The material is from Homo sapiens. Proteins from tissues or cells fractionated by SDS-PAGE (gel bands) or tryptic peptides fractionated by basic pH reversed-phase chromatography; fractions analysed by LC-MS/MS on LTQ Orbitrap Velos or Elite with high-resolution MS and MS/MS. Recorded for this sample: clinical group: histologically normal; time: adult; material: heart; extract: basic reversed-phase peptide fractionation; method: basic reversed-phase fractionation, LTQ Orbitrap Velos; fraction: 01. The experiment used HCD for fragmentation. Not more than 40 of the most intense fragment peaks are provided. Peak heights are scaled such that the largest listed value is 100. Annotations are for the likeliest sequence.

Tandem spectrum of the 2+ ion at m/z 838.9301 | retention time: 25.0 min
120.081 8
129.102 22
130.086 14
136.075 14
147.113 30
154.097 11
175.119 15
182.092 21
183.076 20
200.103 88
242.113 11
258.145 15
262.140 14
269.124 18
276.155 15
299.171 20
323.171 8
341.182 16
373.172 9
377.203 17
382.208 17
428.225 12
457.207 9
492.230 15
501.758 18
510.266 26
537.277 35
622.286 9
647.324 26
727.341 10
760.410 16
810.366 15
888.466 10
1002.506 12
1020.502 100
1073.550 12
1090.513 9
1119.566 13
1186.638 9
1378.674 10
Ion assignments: 1020.502 y9, 200.103 b2, 147.113 y1, 129.102 y1-H2O, 182.092 b2-H2O, 299.171 b3, 183.076 b2-NH3, 276.155 y2, 810.366 y7, 258.145 y2-H2O, 130.086 y1-NH3, 1119.566 y10, 622.286 y5
Peptide call: AQVSATVPITSC(cam)SVEK, confident, 99%
Formula: C70H121N19O26S
Source protein: Titin (TTN, Q8WZ42)
Taxon: Homo sapiens
Precursor neutral mass: 1675.846 Da